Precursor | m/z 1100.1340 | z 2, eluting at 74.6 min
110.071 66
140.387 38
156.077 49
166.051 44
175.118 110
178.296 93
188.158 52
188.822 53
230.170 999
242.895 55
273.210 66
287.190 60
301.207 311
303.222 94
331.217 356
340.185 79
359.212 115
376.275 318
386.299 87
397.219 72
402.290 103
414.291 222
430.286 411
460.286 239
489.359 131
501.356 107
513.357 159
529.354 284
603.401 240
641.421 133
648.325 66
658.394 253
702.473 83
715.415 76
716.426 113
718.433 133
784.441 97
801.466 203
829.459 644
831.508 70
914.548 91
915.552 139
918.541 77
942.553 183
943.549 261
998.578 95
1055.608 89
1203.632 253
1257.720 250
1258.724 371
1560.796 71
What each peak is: whole tag at 230.170 | b6 at 829.459 | b2 at 430.286 | y9 iso1 at 1258.724 | b1 at 331.217 | y1 at 376.275 | b3 at 529.354 | b4 at 658.394 | y9 at 1257.720 | y3 at 603.401 | a6 at 801.466 | b7 at 942.553 | y2 at 489.359 | a3 at 501.356 | a2 at 402.290 | a1 at 303.222 | a7 at 914.548 | y4 at 702.473 | internal-PIE at 340.185 | y6 at 918.541 | b5 at 715.415 | y5 at 831.508
Possible identities:
1) (tmt)-TVVEGNIPIESEVNLK(tmt): 99%
Mods: a TMT 6/10/11-plex tag on the N-terminus and a TMT 6/10/11-plex tag on K16 | Chemical formula: C92[13C]8H169N21[15N]2O31 | Mass error: -1.3 ppm | Bonds covered: 13 of 15 | From protein: Lymphocyte-specific helicase (Hells, Q60848) | Observed mass: 2198.253 Da

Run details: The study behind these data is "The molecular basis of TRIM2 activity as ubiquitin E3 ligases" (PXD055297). The study covers Homo sapiens and Mus musculus. Recorded for this sample: method: TMT isobaric labelling, high pH reversed-phase fractionation, nanoLC-MS/MS DDA; fraction: fraction 10. Cleaved with trypsin. Fragmentation type: HCD.